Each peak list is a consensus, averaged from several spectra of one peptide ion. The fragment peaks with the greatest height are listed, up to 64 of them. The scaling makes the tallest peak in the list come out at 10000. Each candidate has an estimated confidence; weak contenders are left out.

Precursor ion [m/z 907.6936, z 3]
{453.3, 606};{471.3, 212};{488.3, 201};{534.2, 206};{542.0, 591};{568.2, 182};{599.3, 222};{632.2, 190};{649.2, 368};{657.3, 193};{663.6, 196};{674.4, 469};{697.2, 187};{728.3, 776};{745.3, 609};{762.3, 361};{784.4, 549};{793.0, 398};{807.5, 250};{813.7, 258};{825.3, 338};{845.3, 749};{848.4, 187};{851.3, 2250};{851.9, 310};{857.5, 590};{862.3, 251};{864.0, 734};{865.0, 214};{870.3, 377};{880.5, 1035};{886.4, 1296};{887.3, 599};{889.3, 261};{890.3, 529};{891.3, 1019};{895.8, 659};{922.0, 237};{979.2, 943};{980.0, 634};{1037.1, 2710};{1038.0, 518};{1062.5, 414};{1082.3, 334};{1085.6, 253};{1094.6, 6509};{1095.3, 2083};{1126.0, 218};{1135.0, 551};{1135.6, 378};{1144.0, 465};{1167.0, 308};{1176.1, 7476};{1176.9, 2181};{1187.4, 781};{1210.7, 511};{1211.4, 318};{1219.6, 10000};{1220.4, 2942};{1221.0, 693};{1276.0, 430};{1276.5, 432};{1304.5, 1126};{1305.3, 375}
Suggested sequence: LGLSYDDDEEEEEDEKQEDMM(ox)R (confidence 0.50); LGLSYDDDEEEEEDEKQEDM(ox)MR (confidence 0.50)
The site of the modification is ambiguous.
Species: Escherichia coli
Peak annotations (best match): 1219.6 = y19++, 1176.1 = y18++, 1094.6 = y17++, 1037.1 = y16++, 851.3 = y20+++ or a8, 1304.5 = y21++, 979.2 = y15++, 728.3 = y11++, 453.3 = y3, 857.5 = y13++, 1135.0 = b19++, 1276.0 = y20++, 793.0 = y12++, 649.2 = b6, 825.3 = y6, 922.0 = y14++, 534.2 = b5, 697.2 = y5, 568.2 = y4

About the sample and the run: Taxon: Escherichia coli. The spectra were recorded with CID fragmentation. MS2 resolution: low (0.5 m/z tolerance).